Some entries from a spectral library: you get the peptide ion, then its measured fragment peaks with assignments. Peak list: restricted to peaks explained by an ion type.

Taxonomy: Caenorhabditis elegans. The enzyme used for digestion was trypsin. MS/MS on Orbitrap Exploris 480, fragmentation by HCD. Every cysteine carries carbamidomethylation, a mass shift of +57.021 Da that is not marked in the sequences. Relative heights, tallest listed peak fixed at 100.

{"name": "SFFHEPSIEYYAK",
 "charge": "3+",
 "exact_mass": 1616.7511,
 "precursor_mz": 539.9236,
 "masses": [120.080, 129.102, 130.086, 136.075, 147.112, 185.091, 200.139, 201.123, 207.112, 218.149, 227.101, 235.108, 257.138, 265.117, 267.108, 285.133, 293.111, 327.134, 381.213, 414.176, 519.233, 544.272, 618.794, 648.276, 655.304, 673.317, 692.335, 786.394, 814.349, 832.362, 873.433, 970.477, 1081.523, 1099.526],
 "heights": [45, 40, 17, 61, 34, 5, 9, 8, 100, 36, 7, 12, 7, 4, 14, 34, 10, 5, 24, 27, 11, 34, 7, 39, 13, 40, 5, 10, 15, 16, 6, 20, 5, 11],
 "assignment": ["immonium F", "y1-18", "y1-17", "immonium Y", "y1", "int PS", "y2-18", "y2-17", "a2", "y2", "int EP", "b2", "int FH-28", "int EY-28", "int HE", "int FH", "int EY", "int YY", "y3", "int FHE", "b4", "y4", "y10^2", "b5", "y5-18", "y5", "y11^2", "y6", "b7-18", "b7", "y7", "y8", "y9-18", "y9"]}
Confidence in the match: confident, 99%

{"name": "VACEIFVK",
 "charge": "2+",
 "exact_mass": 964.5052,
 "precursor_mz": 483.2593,
 "masses": [120.080, 129.102, 130.086, 133.042, 143.117, 147.112, 171.112, 232.074, 246.179, 261.158, 262.083, 290.079, 331.140, 361.116, 389.201, 393.247, 398.205, 403.163, 433.720, 474.201, 506.332, 550.231, 617.364, 635.373, 795.402, 866.438],
 "heights": [26, 30, 19, 31, 100, 38, 54, 9, 23, 6, 5, 22, 7, 13, 8, 34, 24, 37, 3, 9, 22, 18, 5, 30, 91, 86],
 "assignment": ["immonium F", "y1-18", "y1-17", "immonium C(cam)", "a2", "y1", "b2", "int AC", "y2", "int IF", "int CE-28", "int CE", "b3", "int ACE", "y6-18^2", "y3", "y6^2", "int CEI", "y7^2", "int ACEI", "y4", "int CEIF", "y5-18", "y5", "y6", "y7"]}
Confidence in the match: confident, 99%

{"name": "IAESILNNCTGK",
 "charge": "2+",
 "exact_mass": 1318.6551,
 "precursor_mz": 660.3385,
 "masses": [129.102, 147.112, 157.133, 173.127, 185.127, 199.071, 201.086, 201.123, 204.133, 217.081, 228.133, 270.107, 288.117, 305.178, 314.169, 383.190, 401.200, 465.210, 496.272, 579.254, 676.271, 693.292, 789.360, 806.377, 902.437, 919.465, 1006.494, 1117.523, 1118.517, 1135.528],
 "heights": [13, 11, 55, 25, 69, 6, 11, 20, 11, 8, 8, 10, 11, 9, 14, 25, 12, 9, 9, 20, 12, 55, 9, 100, 5, 30, 51, 8, 9, 37],
 "assignment": ["y1-18", "y1", "a2", "int SI-28", "b2", "int ES-18", "int AE", "int SI", "y2", "int ES", "int LN", "int AES-18", "int AES", "y3", "b3", "b4-18", "b4", "y4", "b5-18", "y5", "y6-17", "y6", "y7-17", "y7", "y8-17", "y8", "y9", "y10-18", "y10-17", "y10"]}
Confidence in the match: probable, 90%